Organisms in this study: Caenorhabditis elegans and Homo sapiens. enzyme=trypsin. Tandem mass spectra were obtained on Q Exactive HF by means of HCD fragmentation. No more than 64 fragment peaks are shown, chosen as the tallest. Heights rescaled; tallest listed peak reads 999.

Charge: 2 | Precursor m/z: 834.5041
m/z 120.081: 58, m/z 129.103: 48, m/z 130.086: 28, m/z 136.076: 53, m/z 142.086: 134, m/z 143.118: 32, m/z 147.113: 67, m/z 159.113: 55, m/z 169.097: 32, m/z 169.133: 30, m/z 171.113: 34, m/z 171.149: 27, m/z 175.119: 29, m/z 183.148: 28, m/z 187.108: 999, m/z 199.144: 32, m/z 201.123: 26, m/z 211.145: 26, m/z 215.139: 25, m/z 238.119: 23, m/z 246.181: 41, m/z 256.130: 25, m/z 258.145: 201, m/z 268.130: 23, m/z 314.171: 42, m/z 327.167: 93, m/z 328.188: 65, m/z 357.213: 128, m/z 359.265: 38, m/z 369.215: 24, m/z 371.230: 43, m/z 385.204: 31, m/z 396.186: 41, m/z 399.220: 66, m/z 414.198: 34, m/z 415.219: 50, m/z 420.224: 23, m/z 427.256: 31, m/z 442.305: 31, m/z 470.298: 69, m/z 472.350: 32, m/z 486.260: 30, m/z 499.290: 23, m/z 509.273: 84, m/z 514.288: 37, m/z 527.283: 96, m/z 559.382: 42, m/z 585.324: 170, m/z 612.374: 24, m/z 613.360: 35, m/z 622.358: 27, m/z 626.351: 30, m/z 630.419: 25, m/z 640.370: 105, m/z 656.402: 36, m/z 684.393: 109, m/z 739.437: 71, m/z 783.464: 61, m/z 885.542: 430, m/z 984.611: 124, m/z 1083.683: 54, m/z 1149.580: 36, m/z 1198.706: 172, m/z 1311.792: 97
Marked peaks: 147.113: y1 +K, 246.181: y2 +V, 359.265: y3 +I, 472.350: y4 +L, 559.382: y5 +S, 630.419: y6 +A, 885.542: y9 +PSA, 984.611: y10 +V, 1083.683: y11 +V, 1198.706: y12 +D, 1311.792: y13 +I, 656.402: y13++, 171.113: b2 +VA, 357.213: b3 +K[+58.0055], 470.298: b4 +I, 585.324: b5 +D, 684.393: b6 +V, 783.464: b7 +V, 129.103: y1-H2O, 130.086: y1-NH3, 143.118: a2, 442.305: a4, 238.119: internal-PSA-H2O, 256.130: internal-PSA, 314.171: internal-DVV, 327.167: internal-PSAA, 328.188: internal-IDV, 371.230: internal-AK[+58.0055]I, 414.198: internal-PSAAS, 415.219: internal-K[+58.0055]ID, 427.256: internal-IDVV, 486.260: internal-AK[+58.0055]ID, 514.288: internal-K[+58.0055]IDV, 527.283: internal-PSAASL
Peptide matches:
1) VAK[+58.0055]IDVVPSAASLIVK (likely)